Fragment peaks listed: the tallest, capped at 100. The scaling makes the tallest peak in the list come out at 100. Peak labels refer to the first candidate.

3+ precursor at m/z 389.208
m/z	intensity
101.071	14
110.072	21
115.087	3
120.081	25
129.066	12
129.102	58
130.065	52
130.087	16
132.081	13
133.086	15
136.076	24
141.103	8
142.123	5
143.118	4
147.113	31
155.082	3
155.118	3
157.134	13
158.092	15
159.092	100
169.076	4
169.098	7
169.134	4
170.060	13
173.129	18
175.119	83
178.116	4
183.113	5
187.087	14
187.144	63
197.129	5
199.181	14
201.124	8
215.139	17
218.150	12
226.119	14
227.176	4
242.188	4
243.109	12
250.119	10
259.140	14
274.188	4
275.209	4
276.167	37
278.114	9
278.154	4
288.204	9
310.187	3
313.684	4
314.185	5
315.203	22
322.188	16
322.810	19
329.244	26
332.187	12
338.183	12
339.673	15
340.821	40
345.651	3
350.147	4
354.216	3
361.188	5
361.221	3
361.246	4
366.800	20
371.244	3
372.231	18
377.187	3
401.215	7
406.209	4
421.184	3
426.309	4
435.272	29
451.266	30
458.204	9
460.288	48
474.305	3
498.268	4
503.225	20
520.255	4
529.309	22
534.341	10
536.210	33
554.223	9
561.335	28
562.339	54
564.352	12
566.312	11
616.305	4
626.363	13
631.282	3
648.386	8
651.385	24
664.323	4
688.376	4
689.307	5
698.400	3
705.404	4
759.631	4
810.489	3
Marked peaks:
175.119,y1
276.167,y2
460.288,y4
406.209,b3
520.255,b4
158.092,y1-NH3
259.140,y2-NH3
371.244,y3-H2O
226.119,b2-NH3
503.225,b4-NH3
689.307,b5-NH3
136.076,imm(Y)
159.092,imm(W)
Peptide call: KNYNWAITR (confidence 99%)
Monoisotopic mass: 1164.6040 Da | Share of listed intensity explained: 25% | Cleavages seen: 5 of 8 | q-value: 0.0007 | Source protein: Small ribosomal subunit protein mS26 (MRPS26, Q9BYN8) | Residues: 185-193 | Organism: Homo sapiens | Precursor neutral mass: 1164.602 Da

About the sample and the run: Experimental condition: material: SDS-PAGE gel band of immunoprecipitate; treatment: immunoprecipitation with monoclonal antibody; extract: antibody pull-down, in-gel digest. Digestion was done with trypsin. Dissociation method: HCD.